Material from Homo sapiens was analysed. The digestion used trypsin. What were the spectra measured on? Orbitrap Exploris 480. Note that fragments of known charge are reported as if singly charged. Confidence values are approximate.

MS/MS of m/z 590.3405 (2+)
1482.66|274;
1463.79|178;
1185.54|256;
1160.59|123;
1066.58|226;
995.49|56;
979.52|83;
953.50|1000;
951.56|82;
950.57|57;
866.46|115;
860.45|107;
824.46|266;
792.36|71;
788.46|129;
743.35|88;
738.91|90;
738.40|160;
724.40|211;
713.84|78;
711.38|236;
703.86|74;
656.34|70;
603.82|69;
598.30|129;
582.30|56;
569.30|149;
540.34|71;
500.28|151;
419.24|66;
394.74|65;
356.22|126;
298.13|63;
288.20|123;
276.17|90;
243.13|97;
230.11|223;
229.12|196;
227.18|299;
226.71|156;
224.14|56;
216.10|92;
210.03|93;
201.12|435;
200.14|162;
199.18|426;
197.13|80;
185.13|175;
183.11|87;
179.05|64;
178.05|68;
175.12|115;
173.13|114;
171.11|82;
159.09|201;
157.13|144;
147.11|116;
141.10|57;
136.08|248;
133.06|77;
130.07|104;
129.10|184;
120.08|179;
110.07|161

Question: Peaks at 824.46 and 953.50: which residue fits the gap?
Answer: Taking the difference yields 129.04, in agreement with glutamate (E), residue mass 129.04.

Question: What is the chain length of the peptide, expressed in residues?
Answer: It has 10 residues.

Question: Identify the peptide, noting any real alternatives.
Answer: ILELLRPDPN [secure]

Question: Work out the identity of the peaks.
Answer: y1 = 133.06; a2 = 199.18; b2 = 227.18; y2 = 230.11; b3 = 356.22; y5 = 598.30; y6 = 711.38; y7 = 824.46; b8 = 950.57; y8 = 953.50; y9 = 1066.58

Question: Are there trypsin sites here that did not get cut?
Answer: It has none.